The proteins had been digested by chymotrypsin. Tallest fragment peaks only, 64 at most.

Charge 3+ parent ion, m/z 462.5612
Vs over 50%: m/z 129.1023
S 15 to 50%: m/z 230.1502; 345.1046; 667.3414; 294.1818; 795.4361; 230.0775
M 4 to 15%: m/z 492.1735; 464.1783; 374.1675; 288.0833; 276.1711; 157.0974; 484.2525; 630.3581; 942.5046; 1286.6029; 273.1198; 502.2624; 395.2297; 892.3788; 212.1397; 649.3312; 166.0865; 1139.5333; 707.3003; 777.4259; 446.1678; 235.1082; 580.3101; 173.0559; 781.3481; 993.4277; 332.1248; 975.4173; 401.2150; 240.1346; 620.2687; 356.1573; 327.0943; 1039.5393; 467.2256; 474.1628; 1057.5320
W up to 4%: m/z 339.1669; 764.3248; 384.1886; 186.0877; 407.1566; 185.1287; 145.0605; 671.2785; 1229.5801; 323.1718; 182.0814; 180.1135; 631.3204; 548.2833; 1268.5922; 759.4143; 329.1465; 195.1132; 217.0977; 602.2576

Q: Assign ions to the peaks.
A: 129.10 = a2 | 145.06 = int SG | 157.10 = b2 | 166.09 = y1 | 173.06 = int GD | 186.09 = int GQ | 212.14 = int TK-H2O | 230.08 = int GGD | 230.15 = int TK | 273.12 = int SGQ | 276.17 = y2-H2O | 288.08 = int GDD | 294.18 = y2 | 329.15 = b4 | 345.10 = int GGDD | 374.17 = int SGQT | 395.23 = y3 | 401.22 = int KSGQ | 580.31 = y5 | 649.33 = y6-H2O | 667.34 = y6 | 777.43 = y7-H2O | 795.44 = y7 | 942.50 = y8 | 1057.53 = y9 | 1229.58 = y11 | 1268.59 = y12-H2O | 1286.60 = y12

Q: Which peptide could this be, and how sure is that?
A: VGGDDFKSGQTKF (almost certain)

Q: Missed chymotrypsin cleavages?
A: The sequence shows 1: after F6.